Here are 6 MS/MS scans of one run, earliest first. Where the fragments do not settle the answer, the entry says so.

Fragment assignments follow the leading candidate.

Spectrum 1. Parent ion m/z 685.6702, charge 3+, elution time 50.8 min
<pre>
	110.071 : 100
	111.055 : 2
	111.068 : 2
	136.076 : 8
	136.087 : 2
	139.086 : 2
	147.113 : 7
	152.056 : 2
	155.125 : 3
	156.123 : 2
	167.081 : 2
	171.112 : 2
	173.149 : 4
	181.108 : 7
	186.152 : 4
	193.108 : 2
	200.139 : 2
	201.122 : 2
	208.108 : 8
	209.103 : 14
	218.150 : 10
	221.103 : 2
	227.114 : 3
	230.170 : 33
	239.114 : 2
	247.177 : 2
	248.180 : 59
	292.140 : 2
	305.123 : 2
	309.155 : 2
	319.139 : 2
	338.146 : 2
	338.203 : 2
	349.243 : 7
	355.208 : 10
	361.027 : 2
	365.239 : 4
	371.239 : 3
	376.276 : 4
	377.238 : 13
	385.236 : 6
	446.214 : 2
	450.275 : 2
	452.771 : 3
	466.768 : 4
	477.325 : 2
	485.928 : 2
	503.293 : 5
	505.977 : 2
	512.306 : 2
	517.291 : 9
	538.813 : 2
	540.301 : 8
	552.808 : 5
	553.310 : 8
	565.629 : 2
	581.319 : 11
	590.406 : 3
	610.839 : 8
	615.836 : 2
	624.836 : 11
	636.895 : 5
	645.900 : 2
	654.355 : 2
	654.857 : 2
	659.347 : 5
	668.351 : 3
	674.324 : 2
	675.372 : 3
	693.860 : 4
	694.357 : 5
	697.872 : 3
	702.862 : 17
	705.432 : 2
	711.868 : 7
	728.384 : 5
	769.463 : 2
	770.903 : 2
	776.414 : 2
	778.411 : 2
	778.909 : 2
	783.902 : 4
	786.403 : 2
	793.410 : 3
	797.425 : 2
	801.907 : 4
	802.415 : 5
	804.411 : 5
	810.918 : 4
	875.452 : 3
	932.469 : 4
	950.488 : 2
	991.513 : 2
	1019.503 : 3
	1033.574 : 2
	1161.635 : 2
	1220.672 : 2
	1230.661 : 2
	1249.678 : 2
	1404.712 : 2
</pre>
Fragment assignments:
110.071 Imm-H
136.076 Imm-Y
230.170 cleaved tag
349.243 a1
376.276 y1
377.238 b1
512.306 a2
540.301 b2
675.372 a3
776.414 a4
786.403 b4-H2O
804.411 b4
875.452 b5
932.469 b6
991.513 a7
1019.503 b7
Shortlist:
1. (tmt)-FYYTAGSSS(ph)PTHAK(tmt) [0.50]
2. (tmt)-FYYTAGSSSPT(ph)HAK(tmt) [0.25]
3. (tmt)-FYYTAGSS(ph)SPTHAK(tmt) [0.20]
Positional isomers that this scan does not fully resolve.
Species: Homo sapiens

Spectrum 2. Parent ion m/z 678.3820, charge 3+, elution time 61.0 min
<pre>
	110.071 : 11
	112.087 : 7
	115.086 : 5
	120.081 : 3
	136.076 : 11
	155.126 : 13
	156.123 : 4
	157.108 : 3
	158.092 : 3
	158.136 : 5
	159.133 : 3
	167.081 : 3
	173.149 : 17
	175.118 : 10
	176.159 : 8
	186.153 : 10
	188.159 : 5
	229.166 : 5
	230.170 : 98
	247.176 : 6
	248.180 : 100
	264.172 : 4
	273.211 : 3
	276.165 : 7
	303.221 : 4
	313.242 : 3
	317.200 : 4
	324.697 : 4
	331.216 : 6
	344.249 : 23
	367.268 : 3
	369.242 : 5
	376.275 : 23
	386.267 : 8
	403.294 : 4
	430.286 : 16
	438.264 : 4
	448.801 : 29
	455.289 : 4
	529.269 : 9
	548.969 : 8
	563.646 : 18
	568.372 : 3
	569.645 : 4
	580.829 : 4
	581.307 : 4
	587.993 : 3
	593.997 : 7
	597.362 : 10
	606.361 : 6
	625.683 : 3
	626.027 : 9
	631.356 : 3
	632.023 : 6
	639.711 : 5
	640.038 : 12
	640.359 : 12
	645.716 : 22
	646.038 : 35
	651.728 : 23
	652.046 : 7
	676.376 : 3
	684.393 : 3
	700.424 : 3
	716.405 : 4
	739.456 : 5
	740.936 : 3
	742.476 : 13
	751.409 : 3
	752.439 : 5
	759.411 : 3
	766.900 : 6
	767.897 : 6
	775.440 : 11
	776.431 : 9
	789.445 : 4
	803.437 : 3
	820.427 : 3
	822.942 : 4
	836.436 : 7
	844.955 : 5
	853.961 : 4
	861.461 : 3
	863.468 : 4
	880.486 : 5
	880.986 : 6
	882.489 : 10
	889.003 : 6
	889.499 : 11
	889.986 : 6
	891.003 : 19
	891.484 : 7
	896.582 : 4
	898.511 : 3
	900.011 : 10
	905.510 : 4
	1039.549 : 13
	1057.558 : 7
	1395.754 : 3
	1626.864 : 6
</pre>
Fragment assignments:
112.087 Imm-R-NH3
136.076 Imm-Y
230.170 cleaved tag
367.268 y2++
376.275 y1
386.267 b1
448.801 y3++
455.289 b2-H3PO4
568.372 b3-H3PO4
645.716 precursor-H3PO4+++
684.393 y7++
740.936 y8++
775.440 y9-H3PO4++
820.427 b9-H2O++
896.582 y3
Shortlist:
1. (tmt)-RS(ph)LNLEDYK(tmt)K(tmt) [0.90]
Calculated monoisotopic mass: 2032.1327 Da
Mass error: -4.2 ppm
Bond coverage: 6 of 9
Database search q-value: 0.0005
Species: Homo sapiens
Order not shown by the fragments: N4-D7

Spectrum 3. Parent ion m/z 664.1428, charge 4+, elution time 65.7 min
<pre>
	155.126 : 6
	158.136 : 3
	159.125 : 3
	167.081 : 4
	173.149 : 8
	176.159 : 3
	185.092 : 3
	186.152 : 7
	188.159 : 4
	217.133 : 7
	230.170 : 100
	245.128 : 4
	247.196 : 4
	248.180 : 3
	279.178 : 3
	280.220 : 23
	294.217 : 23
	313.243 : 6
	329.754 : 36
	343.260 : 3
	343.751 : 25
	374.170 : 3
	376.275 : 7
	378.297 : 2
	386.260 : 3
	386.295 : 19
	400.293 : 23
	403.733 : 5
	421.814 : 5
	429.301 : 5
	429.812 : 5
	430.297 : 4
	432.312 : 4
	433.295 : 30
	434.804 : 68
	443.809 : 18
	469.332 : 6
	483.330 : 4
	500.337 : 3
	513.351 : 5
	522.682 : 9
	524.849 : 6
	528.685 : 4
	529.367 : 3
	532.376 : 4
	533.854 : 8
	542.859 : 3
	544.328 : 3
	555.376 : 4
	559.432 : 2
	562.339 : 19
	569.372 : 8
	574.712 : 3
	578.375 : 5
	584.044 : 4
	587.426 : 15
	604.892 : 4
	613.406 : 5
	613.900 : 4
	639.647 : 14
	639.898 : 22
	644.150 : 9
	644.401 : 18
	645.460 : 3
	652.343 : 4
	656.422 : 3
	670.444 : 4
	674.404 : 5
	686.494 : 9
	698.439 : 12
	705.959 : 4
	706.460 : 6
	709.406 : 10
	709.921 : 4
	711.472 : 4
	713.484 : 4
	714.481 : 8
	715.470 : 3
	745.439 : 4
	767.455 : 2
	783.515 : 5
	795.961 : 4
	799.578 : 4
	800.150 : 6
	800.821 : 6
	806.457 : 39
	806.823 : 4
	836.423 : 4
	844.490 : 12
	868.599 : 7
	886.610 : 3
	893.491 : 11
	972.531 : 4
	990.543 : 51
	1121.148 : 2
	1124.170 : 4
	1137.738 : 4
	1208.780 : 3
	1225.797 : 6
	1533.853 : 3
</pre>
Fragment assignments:
167.081 internal PS-H2O
185.092 internal PS
217.133 internal PF-CO
230.170 cleaved tag
245.128 internal PF
294.217 b1++
343.751 b2++
374.170 internal PFE
376.275 y1
400.293 b3++
403.733 y5++
429.301 internal AK(tmt)
433.295 y2
434.804 b4-H3PO4++
483.330 b5-H3PO4++
500.337 internal AAK(tmt)
533.854 b6-H3PO4++
544.328 y3-H2O
559.432 a1
562.339 y3
569.372 b7-H3PO4++
587.426 b1
604.892 b8-H3PO4++
639.647 precursor-H3PO4++++
639.898 precursor-H3PO4++++ iso1
674.404 y8++
686.494 b2
698.439 internal PTAAK(tmt)
709.406 y4
709.921 y9++
745.439 y10++
783.515 b9-H3PO4++
795.961 y11++
799.578 b3
806.457 y5
844.490 y12++
868.599 b4-H3PO4
893.491 y6
972.531 y7-H2O
990.543 y7
1137.738 b7-H3PO4
1208.780 b8-H3PO4
Shortlist:
1. (tmt)-K(tmt)VLS(ph)PTAAK(tmt)PSPFEGK(tmt) [0.98]
Calculated monoisotopic mass: 2652.5427 Da
Mass error: -0.2 ppm
Bond coverage: 15 of 15
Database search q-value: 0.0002
Species: Homo sapiens
Order not shown by the fragments: none

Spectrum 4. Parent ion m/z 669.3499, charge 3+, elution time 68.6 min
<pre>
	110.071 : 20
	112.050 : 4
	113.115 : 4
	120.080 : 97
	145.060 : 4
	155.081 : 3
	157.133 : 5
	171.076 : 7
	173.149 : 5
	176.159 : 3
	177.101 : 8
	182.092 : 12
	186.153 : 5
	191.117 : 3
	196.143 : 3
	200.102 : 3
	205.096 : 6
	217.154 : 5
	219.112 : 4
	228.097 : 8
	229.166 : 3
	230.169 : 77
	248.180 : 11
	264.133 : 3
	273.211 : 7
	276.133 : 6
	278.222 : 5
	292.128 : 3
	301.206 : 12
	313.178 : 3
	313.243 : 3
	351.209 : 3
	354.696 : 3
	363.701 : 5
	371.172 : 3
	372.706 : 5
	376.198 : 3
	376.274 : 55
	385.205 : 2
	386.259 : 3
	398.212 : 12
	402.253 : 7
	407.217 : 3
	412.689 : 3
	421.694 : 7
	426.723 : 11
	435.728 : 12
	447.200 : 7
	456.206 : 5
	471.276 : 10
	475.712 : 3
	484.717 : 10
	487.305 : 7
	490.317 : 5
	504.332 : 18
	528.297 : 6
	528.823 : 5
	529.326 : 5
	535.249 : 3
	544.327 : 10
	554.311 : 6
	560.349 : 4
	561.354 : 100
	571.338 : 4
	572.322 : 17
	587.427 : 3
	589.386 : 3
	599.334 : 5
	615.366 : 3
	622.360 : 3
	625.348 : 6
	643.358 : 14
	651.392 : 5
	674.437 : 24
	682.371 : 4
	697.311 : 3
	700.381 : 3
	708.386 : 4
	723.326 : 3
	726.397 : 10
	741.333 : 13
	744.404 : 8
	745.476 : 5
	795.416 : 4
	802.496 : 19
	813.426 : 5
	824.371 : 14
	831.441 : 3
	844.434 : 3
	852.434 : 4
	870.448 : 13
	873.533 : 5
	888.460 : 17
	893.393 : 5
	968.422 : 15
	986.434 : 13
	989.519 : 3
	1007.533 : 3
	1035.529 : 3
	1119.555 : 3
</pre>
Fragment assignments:
120.080 Imm-F
145.060 internal SG
177.101 internal GF-CO
191.117 internal FA-CO
200.102 internal AGA
205.096 internal GF
219.112 internal FA
230.169 cleaved tag
273.211 a1
276.133 internal GFA
292.128 internal SGF
301.206 b1
376.274 y1
402.253 b2
471.276 b3-H3PO4
487.305 y2-NH3
504.332 y2
544.327 y3-NH3
561.354 y3
572.322 b4-H3PO4
643.358 b5-H3PO4
674.437 y4
723.326 b5-H2O
741.333 b5
744.404 b6-H3PO4
745.476 y5
802.496 y6
824.371 b6-H2O
831.441 b7-H3PO4
873.533 y7
888.460 b8-H3PO4
968.422 b8-H2O
986.434 b8
1035.529 b9-H3PO4
Shortlist:
1. (tmt)-ATS(ph)TATSGFAGAIGQK(tmt) [0.85]
2. (tmt)-ATST(ph)ATSGFAGAIGQK(tmt) [0.10]
Positional isomers that this scan does not fully resolve.
Calculated monoisotopic mass: 2005.0287 Da
Mass error: -0.4 ppm
Bond coverage: 11 of 15
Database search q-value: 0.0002
Species: Homo sapiens
Order not shown by the fragments: S3-A5, T6-G8

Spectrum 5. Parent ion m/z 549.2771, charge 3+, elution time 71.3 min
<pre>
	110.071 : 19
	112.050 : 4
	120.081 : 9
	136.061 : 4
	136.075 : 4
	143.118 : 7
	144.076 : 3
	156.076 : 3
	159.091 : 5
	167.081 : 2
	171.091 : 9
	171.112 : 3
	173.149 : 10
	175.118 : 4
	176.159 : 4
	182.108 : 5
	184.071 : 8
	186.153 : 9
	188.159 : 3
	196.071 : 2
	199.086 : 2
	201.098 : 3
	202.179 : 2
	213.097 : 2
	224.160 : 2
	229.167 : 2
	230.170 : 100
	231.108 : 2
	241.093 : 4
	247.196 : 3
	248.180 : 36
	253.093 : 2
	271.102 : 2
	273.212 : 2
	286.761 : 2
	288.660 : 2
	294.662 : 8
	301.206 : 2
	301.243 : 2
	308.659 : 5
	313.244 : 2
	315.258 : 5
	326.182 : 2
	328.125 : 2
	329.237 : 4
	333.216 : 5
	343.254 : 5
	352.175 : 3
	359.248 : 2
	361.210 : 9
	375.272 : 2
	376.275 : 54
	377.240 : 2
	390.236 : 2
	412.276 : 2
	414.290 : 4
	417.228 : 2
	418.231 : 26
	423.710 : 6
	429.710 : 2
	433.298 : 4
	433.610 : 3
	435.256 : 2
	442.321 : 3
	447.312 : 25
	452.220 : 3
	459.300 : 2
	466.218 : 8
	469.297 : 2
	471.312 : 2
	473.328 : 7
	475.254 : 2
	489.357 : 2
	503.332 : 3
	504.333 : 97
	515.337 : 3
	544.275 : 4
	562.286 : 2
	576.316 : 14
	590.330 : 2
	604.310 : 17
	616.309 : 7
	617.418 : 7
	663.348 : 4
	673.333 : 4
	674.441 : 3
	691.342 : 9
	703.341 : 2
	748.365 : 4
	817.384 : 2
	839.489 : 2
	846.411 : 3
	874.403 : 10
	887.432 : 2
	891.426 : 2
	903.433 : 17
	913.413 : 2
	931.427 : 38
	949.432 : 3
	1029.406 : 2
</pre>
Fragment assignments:
143.118 internal GL-CO
159.091 Imm-W
171.112 internal GL
224.160 y2++
230.170 cleaved tag
333.216 a1
359.248 y1-NH3
361.210 b1
376.275 y1
390.236 a2
418.231 b2
447.312 y2
504.333 y3
576.316 a3
604.310 b3
617.418 y4
663.348 a4
673.333 b4-H2O
674.441 y5
691.342 b4
748.365 b5
817.384 b6-H3PO4
874.403 b7-H3PO4
931.427 b8-H3PO4
1029.406 b8
Shortlist:
1. (tmt)-MGWSGS(ph)GGLGAK(tmt) [0.99]
Calculated monoisotopic mass: 1644.8101 Da
Mass error: -0.4 ppm
Bond coverage: 10 of 11
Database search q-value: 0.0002
Species: Homo sapiens
Order not shown by the fragments: S6-G7

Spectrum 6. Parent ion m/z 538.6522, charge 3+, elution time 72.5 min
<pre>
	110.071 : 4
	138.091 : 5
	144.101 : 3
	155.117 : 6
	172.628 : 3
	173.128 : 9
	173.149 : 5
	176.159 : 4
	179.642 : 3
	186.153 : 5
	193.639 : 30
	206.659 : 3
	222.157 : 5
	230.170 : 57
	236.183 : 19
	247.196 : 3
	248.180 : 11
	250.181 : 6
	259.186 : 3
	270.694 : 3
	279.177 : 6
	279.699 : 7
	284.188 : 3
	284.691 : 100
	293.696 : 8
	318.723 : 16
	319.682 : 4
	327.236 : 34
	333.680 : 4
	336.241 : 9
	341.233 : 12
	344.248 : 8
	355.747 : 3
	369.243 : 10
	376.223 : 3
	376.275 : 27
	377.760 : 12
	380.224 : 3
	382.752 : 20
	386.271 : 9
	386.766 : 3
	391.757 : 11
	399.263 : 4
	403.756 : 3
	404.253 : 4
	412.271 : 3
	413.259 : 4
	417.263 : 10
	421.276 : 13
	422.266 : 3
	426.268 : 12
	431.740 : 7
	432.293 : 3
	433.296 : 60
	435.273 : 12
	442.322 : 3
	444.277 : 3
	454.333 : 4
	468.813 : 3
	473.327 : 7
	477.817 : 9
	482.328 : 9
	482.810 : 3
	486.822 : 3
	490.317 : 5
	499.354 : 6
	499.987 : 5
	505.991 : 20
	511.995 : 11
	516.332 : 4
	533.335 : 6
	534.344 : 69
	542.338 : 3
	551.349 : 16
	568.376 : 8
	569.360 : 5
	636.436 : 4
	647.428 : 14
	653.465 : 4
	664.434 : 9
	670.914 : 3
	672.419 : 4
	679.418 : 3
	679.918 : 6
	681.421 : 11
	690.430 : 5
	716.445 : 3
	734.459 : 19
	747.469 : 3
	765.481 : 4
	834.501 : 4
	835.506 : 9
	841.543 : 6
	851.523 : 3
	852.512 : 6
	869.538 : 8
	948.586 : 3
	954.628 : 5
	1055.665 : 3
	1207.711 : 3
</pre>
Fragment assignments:
193.639 b1++
230.170 cleaved tag
250.181 b2++
284.691 b3-H3PO4++
333.680 b3++
341.233 b4-H3PO4++
376.275 y1
386.271 b1
391.757 b5-H3PO4++
431.740 b5-H2O++
433.296 y2
435.273 b6-H3PO4++
482.328 b2-NH3
499.354 b2
505.991 precursor-H3PO4+++
516.332 y3-H2O
534.344 y3
542.338 b8-H3PO4++
568.376 b3-H3PO4
647.428 y4
716.445 y5-H2O
734.459 y5
835.506 y6
869.538 b6-H3PO4
948.586 y7
Shortlist:
1. (tmt)-RLS(ph)ITSLTGK(tmt) [0.99]
Calculated monoisotopic mass: 1612.9319 Da
Mass error: +1.8 ppm
Bond coverage: 9 of 9
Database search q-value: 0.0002
Species: Homo sapiens
Order not shown by the fragments: none

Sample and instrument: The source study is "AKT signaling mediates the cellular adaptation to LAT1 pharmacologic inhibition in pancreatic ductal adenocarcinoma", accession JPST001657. The sample was sourced from Homo sapiens. Proteolysis: trypsin. Measurements were performed with Q Exactive as the instrument.